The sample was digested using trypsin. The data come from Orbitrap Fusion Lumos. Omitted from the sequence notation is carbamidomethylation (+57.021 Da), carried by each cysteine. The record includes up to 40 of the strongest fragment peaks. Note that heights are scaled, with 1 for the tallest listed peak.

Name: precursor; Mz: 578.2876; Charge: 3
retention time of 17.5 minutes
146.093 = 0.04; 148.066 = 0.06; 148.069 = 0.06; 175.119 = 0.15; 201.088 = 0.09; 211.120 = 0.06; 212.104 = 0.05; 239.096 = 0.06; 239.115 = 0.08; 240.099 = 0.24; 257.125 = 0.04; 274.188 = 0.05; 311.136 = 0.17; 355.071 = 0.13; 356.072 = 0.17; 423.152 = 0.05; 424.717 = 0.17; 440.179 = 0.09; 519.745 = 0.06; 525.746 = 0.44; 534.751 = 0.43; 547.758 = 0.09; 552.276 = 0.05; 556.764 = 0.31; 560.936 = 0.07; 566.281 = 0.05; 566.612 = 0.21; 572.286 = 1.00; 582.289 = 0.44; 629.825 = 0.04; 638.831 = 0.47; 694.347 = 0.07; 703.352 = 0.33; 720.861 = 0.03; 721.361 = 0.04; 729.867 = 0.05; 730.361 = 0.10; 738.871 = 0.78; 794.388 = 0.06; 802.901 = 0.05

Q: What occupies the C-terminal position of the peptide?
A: R = arginine.

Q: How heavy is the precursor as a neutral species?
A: From (m/z − 1.00728) × 3 we get 1731.841 Da.

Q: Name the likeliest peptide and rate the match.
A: QQAELLSDREHNHR
Confidence: very strong

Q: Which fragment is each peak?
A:
175.119  y1
201.088  internal-AE
239.115  b2-H2O
240.099  b2-NH3
257.125  b2
311.136  b3-NH3
424.717  y6^2
440.179  b4-NH3
525.746  y8^2
552.276  b5-H2O
572.286  parent-H2O^3
582.289  y9^2
629.825  y10-H2O^2
638.831  y10^2
694.347  y11-H2O^2
703.352  y11^2
729.867  y12-H2O^2
730.361  y12-NH3^2
738.871  y12^2
794.388  y13-NH3^2
802.901  y13^2

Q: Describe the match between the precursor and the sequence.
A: The calculated value is m/z 578.2873, and the resulting error is +0.5 ppm.

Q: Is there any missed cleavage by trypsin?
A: The count is 1, after R9.

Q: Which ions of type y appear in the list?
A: y1, y6, y8, y9, y10, y11, y12 and y13.